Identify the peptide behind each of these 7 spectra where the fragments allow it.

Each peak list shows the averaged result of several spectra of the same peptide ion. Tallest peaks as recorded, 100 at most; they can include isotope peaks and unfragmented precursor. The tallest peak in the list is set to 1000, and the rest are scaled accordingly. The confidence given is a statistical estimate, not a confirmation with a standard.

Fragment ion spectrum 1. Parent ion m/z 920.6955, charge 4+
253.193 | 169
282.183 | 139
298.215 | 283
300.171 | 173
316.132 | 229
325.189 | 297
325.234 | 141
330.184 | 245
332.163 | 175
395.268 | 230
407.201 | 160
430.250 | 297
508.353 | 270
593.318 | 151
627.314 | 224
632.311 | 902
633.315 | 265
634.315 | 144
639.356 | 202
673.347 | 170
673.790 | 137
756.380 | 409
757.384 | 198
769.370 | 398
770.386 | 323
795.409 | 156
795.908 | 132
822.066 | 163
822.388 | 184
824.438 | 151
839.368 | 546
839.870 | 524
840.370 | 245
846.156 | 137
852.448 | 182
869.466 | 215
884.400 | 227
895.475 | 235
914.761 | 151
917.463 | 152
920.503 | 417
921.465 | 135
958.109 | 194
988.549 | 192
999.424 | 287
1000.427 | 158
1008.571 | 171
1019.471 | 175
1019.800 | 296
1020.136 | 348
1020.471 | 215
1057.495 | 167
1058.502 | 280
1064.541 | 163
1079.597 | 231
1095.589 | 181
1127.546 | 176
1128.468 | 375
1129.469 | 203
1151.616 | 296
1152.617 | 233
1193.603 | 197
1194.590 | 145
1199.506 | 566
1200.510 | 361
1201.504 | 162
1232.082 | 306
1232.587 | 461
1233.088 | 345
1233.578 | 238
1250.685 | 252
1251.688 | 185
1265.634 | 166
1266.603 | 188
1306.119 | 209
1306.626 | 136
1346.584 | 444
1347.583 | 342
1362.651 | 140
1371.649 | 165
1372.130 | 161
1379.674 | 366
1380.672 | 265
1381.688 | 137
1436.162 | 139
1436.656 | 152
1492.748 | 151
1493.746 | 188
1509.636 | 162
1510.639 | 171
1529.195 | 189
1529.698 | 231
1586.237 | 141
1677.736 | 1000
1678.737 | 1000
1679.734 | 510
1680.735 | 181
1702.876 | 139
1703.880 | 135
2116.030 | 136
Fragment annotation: 407.201 y3 | 632.311 y5 | 769.370 y6 | 884.400 y7 | 999.424 y8 | 1128.468 y9 | 1199.506 y10 | 1346.584 y11 | 673.790 y11++ | 1509.636 y12 | 1677.736 y14 | 839.368 y14++ | 1232.082 y21++ | 1250.685 b10-CH4SO | 282.183 int. LPA | 325.189 int. PNL | 332.163 int. PAY | 395.268 int. LLPA | 673.347 int. PNHPNL | 633.315 y5 isotope | 634.315 y5 2nd isotope | 839.870 y14++ isotope | 840.370 y14++ 2nd isotope | 1000.427 y8 isotope | 1129.469 y9 isotope | 1200.510 y10 isotope | 1201.504 y10 2nd isotope | 1232.587 y21++ isotope | 1233.088 y21++ 2nd isotope | 1233.578 y21++ 3rd isotope | 1251.688 b10-CH4SO isotope | 1347.583 y11 isotope | 1510.639 y12 isotope | 1678.737 y14 isotope | 1679.734 y14 2nd isotope | 1680.735 y14 3rd isotope
Suggested sequence: LLPLLW(cm)EM(ox)FPNHPNLLPAYFAEDDHPQMEK [high, 95%]; or LLP(ox)LLW(cm)EMFPNHPNLLPAYFAEDDHPQMEK [very low, 5%]
Molecular formula: C171H247N39O48S2
Explained intensity: 49%
Bond coverage: 11 of 29
Protein: Putative acid--amine ligase YgiC (ygiC, P0ADT5)
Protein's organism: Escherichia coli

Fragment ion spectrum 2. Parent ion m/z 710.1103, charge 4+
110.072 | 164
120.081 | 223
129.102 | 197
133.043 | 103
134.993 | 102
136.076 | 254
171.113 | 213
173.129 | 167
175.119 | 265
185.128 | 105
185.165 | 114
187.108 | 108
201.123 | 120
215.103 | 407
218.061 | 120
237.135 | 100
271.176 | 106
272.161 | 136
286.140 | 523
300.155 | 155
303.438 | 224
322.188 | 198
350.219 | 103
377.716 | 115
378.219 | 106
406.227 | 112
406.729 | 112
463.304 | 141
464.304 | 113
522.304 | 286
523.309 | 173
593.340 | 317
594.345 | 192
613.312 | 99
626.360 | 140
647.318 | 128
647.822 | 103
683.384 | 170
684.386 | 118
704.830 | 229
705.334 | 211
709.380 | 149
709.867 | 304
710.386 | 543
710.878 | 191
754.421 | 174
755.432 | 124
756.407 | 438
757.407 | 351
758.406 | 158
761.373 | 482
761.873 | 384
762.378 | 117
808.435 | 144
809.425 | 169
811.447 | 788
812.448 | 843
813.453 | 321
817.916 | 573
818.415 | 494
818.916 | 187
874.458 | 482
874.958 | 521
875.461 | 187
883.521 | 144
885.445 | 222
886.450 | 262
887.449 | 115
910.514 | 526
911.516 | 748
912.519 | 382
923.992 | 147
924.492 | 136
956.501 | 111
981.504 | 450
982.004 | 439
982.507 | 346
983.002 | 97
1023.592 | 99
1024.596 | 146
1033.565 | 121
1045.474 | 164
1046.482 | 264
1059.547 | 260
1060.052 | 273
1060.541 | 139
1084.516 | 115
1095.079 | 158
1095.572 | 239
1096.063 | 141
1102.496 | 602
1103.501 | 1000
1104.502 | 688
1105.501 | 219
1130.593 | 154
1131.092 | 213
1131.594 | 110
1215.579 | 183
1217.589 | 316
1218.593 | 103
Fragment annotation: 175.119 y1 | 647.318 y12++ | 704.830 y13++ | 761.373 y14++ | 817.916 y15++ | 874.458 y16++ | 923.992 y17++ | 215.103 b2 | 286.140 b3 | 683.384 y6-H2O | 187.108 a2 | 300.155 int. DAL | 110.072 imm. H | 647.822 y12++ isotope | 684.386 y6-H2O isotope | 705.334 y13++ isotope | 761.873 y14++ isotope | 762.378 y14++ 2nd isotope | 818.415 y15++ isotope | 818.916 y15++ 2nd isotope | 874.958 y16++ isotope | 875.461 y16++ 2nd isotope | 924.492 y17++ isotope
Suggested sequence: VDALVAAGVD(ph)VLLIDSSHGHSEGVLQR [very high, 99%]
Molecular formula: C119H198N35O43P
Explained intensity: 25%
Bond coverage: 9 of 26
Protein: Inosine-5'-monophosphate dehydrogenase (guaB, P0ADG7)
Protein's organism: Escherichia coli

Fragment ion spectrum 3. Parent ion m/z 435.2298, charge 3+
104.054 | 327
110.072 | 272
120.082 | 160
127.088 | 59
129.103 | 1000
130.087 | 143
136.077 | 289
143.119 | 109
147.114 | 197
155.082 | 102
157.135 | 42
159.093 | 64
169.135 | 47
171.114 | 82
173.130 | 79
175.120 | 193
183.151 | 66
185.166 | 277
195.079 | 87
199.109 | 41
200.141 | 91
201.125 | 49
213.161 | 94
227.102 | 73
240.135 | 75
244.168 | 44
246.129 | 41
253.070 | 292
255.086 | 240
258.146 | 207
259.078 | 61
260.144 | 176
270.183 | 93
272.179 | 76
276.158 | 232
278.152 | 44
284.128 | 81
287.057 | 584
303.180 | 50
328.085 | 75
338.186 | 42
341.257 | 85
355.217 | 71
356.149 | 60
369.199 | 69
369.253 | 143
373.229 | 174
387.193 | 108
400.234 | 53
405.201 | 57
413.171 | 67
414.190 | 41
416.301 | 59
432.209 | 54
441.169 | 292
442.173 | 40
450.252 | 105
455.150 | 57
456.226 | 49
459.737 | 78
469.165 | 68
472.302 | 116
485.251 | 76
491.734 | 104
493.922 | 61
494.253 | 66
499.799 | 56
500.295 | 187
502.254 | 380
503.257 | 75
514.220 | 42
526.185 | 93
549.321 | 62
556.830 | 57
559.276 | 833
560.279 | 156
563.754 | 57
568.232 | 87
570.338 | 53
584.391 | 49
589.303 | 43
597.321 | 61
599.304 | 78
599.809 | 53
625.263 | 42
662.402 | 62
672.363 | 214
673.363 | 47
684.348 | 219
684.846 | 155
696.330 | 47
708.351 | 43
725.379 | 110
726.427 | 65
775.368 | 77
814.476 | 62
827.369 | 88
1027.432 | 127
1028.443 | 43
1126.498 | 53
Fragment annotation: 147.114 y1 | 276.158 y2 | 405.201 y3 | 502.254 y4 | 559.276 y5 | 672.363 y6 | 260.144 b2 | 373.229 b3 | 472.302 b4 | 450.252 b8++ | 129.103 y1-H2O | 130.087 y1-NH3 | 258.146 y2-H2O | 387.193 y3-H2O | 355.217 b3-H2O | 284.128 int. GPE | 341.257 int. KLV | 356.149 int. PEE | 413.171 int. GPEE | 104.054 imm. M | 503.257 y4 isotope | 560.279 y5 isotope | 673.363 y6 isotope
Suggested sequence: MKLVC(cam)IGPEEK [very high, 99%]
Molecular formula: C56H98N14O17S2
Explained intensity: 40%
Bond coverage: 9 of 10

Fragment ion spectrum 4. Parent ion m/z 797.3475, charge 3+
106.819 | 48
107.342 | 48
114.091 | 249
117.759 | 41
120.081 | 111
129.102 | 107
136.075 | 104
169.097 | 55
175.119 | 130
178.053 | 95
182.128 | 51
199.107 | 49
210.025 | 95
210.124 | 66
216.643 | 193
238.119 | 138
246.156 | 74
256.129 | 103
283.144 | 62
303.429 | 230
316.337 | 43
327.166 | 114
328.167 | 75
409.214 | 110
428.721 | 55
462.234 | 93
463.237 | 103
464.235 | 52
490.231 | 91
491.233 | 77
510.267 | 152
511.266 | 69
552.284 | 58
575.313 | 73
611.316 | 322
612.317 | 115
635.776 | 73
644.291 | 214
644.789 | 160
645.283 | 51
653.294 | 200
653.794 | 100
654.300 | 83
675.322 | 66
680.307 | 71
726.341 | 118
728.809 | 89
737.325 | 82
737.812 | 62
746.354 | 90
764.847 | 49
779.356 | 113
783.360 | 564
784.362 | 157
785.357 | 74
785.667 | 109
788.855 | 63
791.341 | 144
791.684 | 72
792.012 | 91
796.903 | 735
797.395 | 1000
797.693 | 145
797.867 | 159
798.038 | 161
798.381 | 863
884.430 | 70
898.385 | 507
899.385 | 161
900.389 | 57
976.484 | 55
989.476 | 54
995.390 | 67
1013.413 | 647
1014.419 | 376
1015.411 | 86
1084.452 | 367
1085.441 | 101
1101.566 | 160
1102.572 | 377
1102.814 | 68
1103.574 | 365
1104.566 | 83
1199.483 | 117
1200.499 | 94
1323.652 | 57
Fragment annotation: 175.119 y1 | 246.156 y2 | 409.214 y3 | 510.267 y4 | 611.316 y5 | 726.341 y6 | 783.360 y7 | 898.385 y8 | 1013.413 y9 | 1084.452 y10 | 1199.483 y11 | 575.313 b5-H2O | 680.307 b12-H2O++ | 737.812 b13-H2O++ | 791.341 prec-H2O+++ | 120.081 imm. F | 136.075 imm. Y | 511.266 y4 isotope | 612.317 y5 isotope | 784.362 y7 isotope | 785.357 y7 2nd isotope | 791.684 prec-H2O+++ isotope | 792.012 prec-H2O+++ 2nd isotope | 899.385 y8 isotope | 900.389 y8 2nd isotope | 1014.419 y9 isotope | 1015.411 y9 2nd isotope | 1085.441 y10 isotope | 1200.499 y11 isotope
Suggested sequence: (carb)-VNAKHYFSSNDADDGDTTYAR [low, 55%]; or VNAK(carb)HYFSSNDADDGDTTYAR [low, 45%]
Protein: Putative outer membrane porin protein NmpC (nmpC, P21420)
Protein's organism: Escherichia coli

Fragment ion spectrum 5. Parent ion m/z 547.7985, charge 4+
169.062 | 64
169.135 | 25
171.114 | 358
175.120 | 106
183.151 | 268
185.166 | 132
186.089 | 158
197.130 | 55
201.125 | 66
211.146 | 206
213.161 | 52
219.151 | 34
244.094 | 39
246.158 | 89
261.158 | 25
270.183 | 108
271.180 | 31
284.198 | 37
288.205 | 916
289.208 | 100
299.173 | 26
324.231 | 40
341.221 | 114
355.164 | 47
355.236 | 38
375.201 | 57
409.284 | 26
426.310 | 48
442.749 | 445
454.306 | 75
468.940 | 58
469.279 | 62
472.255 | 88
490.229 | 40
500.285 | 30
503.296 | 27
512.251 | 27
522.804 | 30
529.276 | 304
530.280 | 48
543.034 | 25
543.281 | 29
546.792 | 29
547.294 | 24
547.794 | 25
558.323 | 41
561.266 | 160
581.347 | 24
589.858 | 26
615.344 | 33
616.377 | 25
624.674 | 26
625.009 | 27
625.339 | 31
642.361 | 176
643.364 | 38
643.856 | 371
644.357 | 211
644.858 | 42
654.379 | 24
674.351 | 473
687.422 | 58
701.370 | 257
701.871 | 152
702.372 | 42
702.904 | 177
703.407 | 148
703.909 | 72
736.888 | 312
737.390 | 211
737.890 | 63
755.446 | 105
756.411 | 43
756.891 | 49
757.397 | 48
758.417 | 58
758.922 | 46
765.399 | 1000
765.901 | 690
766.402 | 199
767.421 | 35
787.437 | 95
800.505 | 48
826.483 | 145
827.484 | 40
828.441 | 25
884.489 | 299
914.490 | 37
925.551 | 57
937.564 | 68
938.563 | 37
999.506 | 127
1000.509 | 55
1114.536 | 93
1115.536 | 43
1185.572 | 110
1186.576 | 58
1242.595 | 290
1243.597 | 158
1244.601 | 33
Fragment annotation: 175.120 y1 | 246.158 y2 | 375.201 y3 | 503.296 y4 | 616.377 y5 | 687.422 y6 | 800.505 y7 | 937.564 y8 | 469.279 y8++ | 589.858 y10++ | 654.379 y11++ | 702.904 y12++ | 468.940 y12+++ | 767.421 y13++ | 186.089 b2 | 299.173 b3 | 581.347 y10-NH3++ | 758.417 y13-H2O++ | 169.062 b2-NH3 | 271.180 a3 | 547.794 prec++++ | 703.407 y12++ isotope | 703.909 y12++ 2nd isotope | 758.922 y13-H2O++ isotope | 938.563 y8 isotope
Suggested sequence: GQIQDIEPEQIHLAIKEAR [high, 90%]
Molecular formula: C95H158N28O31
Explained intensity: 13%
Bond coverage: 14 of 18
Protein: PhoH-like protein (ybeZ, P0A9K3)
Protein's organism: Escherichia coli

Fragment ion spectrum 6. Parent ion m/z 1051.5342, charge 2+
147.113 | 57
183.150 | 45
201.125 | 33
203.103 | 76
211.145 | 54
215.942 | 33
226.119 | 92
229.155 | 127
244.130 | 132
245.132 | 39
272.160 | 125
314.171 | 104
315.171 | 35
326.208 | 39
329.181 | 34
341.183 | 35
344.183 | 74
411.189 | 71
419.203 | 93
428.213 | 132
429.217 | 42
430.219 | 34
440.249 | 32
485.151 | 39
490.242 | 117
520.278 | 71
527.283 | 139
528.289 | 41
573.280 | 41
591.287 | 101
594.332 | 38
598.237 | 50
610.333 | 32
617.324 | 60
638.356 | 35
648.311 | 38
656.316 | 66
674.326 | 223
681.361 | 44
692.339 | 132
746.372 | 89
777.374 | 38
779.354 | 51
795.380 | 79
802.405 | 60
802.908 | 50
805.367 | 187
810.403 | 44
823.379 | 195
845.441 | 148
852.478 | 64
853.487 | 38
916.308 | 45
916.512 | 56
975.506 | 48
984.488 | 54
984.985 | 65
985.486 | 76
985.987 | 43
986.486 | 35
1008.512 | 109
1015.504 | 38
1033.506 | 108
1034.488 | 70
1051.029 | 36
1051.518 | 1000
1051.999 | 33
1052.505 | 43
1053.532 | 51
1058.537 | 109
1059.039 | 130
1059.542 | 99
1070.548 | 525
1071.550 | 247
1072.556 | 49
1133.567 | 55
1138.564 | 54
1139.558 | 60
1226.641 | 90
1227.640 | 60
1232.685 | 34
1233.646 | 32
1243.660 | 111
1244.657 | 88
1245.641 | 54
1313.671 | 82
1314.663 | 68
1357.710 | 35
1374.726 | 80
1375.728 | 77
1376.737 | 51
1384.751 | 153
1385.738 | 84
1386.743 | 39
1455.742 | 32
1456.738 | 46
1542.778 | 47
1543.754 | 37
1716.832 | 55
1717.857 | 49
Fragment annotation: 147.113 y1 | 617.324 y5 | 746.372 y6 | 845.441 y7 | 1456.738 y14 | 1543.754 y15 | 1717.857 y17 | 272.160 b3 | 244.130 y2-NH3 | 1053.532 y9-H2O | 245.132 y2-NH3 isotope
Suggested sequence: TGLLSSSAASGVPQ(deam)VENLENK [high, 90%]
Molecular formula: C88H148N24O35
Explained intensity: 10%
Bond coverage: 8 of 20
Protein: Argininosuccinate synthase (argG, P0A6E4)
Protein's organism: Escherichia coli

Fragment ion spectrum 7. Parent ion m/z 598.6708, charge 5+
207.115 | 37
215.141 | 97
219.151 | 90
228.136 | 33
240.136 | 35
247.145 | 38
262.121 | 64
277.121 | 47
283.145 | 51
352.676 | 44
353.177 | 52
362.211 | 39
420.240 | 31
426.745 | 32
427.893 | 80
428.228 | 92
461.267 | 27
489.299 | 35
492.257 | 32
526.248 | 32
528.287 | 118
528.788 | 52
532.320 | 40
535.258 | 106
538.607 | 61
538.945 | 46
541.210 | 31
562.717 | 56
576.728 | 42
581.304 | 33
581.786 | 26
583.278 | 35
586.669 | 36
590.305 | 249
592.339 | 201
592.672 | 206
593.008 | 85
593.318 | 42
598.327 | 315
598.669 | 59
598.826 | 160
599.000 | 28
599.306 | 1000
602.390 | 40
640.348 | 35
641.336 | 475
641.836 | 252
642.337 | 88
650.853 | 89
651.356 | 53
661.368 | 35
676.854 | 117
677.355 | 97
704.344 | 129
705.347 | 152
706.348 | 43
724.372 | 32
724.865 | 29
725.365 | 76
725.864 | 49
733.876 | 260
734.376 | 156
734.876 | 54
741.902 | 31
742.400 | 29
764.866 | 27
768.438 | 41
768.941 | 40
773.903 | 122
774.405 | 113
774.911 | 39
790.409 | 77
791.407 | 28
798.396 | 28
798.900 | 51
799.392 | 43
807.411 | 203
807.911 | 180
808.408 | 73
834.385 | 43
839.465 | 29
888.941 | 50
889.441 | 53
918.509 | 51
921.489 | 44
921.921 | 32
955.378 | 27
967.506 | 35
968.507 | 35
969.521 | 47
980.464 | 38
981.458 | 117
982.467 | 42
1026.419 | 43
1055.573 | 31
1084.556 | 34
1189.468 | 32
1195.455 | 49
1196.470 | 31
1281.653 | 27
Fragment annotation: 532.320 y5 | 661.368 y6 | 790.409 y7 | 918.509 y8 | 1055.573 y9 | 528.287 y9++ | 1281.653 y11 | 641.336 y11++ | 427.893 y11+++ | 676.854 y12++ | 733.876 y13++ | 807.411 y14++ | 538.607 y14+++ | 888.941 y15++ | 725.365 y13-NH3++ | 798.396 y14-H2O++ | 798.900 y14-NH3++ | 562.717 b10-H2O++ | 1195.455 b11-H2O | 598.669 prec^5 | 283.145 int. NAP | 492.257 int. PEHK | 428.228 y11+++ isotope | 528.788 y9++ isotope | 538.945 y14+++ isotope | 641.836 y11++ isotope | 642.337 y11++ 2nd isotope | 677.355 y12++ isotope | 725.864 y13-NH3++ isotope | 734.376 y13++ isotope | 734.876 y13++ 2nd isotope | 791.407 y7 isotope | 799.392 y14-NH3++ isotope | 807.911 y14++ isotope | 808.408 y14++ 2nd isotope | 889.441 y15++ isotope | 1196.470 b11-H2O isotope
Suggested sequence: GSGEWHGS(carb)WDAYFNAPEHKEEGATKR [very high, 99%]
Molecular formula: C131H181N39O43
Explained intensity: 40%
Bond coverage: 10 of 25
Protein: Ferrienterobactin receptor (fepA, P05825)
Protein's organism: Escherichia coli

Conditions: This sample is of Escherichia coli origin. Fragmented using HCD.